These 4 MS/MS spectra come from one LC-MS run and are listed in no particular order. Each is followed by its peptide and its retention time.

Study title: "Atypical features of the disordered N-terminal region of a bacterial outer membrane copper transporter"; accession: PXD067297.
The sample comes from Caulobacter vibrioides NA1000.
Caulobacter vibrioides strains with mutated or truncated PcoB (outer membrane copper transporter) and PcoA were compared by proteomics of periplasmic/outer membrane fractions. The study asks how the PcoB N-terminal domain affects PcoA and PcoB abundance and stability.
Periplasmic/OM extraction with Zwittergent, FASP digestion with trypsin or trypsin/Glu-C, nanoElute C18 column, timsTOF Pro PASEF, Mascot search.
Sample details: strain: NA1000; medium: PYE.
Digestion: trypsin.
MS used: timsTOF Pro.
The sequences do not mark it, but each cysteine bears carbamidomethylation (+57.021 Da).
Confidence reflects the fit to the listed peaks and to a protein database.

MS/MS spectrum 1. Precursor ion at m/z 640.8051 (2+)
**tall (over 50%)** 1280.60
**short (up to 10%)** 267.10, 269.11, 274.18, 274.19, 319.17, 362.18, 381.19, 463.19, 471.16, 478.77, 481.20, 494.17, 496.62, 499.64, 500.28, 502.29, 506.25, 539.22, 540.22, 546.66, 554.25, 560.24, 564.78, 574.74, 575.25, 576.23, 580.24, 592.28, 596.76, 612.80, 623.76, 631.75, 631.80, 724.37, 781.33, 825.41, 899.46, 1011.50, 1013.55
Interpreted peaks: 274.19 [y2 +VR], 500.28 [y4 +PE], 319.17 [y5++ +H], 724.37 [y6 +S], 825.41 [y7 +T], 1011.50 [y8 +W], 506.25 [y8++], 592.28 [y10++ +GD], 781.33 [b7], 539.22 [b5-H2O], 631.80 [precursor-H2O++], 1280.60 [precursor]
Sequences that fit: {"PGDWTSHPEVR": "99%"}
RT (min): 18.7

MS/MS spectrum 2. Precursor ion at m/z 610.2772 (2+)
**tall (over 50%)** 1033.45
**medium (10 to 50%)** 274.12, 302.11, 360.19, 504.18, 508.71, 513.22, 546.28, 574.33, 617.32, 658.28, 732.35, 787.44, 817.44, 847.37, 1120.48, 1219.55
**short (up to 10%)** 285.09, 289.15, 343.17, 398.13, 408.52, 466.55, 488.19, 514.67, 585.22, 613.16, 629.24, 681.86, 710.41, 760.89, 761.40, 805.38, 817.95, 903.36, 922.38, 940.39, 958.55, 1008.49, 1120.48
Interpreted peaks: 360.19 [y4], 546.28 [y5 +W], 617.32 [y6 +A], 732.35 [y7 +D], 847.37 [y8 +D], 1033.45 [y9 +W], 1120.48 [y10 +S], 343.17 [y4-NH3], 508.71 [y9-NH3++], 585.22 [b5-H2O], 1219.55 [precursor], 274.12 [internal SW], 504.18 [internal SWDD]
Sequences that fit: {"VSWDDAWAGGR": "99%"}
RT (min): 35.4

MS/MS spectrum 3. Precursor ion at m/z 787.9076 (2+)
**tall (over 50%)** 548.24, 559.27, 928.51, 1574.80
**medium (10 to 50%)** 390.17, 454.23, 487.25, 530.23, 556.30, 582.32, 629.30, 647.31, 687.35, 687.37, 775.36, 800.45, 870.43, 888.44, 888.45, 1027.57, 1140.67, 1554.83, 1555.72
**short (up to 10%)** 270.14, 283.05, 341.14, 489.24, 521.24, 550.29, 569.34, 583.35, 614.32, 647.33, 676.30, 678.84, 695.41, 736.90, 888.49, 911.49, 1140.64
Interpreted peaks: 559.27 [y6], 687.37 [y7 +K], 800.45 [y8 +I], 928.51 [y9 +Q], 1027.57 [y10 +V], 548.24 [b5], 647.31 [b6 +V], 775.36 [b7 +Q], 888.45 [b8 +I], 678.84 [b13++], 911.49 [y9-NH3], 530.23 [b5-H2O], 629.30 [b6-H2O], 870.43 [b8-H2O], 1574.80 [precursor], 341.14 [internal PGEG], 390.17 [internal M[Oxidation]EL], 454.23 [internal PGEGI]
Sequences that fit: {"TGM[Oxidation]ELVQIKPGEGIS": "99%"}
RT (min): 34.1

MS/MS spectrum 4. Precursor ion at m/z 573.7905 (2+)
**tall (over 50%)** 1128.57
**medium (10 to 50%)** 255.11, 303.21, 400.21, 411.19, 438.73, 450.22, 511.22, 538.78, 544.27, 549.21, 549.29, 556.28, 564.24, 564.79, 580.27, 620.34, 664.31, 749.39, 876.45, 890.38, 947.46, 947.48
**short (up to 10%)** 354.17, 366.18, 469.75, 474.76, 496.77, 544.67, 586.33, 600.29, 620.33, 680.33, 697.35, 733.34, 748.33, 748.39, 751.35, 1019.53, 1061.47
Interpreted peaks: 450.22 [y4], 549.29 [y5 +V], 620.33 [y6 +A], 748.39 [y7 +Q], 876.45 [y8 +Q], 438.73 [y8++], 947.48 [y9 +A], 697.35 [b7], 366.18 [y7-NH3++], 580.27 [b6-H2O], 680.33 [b7-NH3], 564.79 [precursor-H2O++]
Sequences that fit: {"QAAQQAVSSQ[Deamidated]K": "95%"}
RT (min): 9.2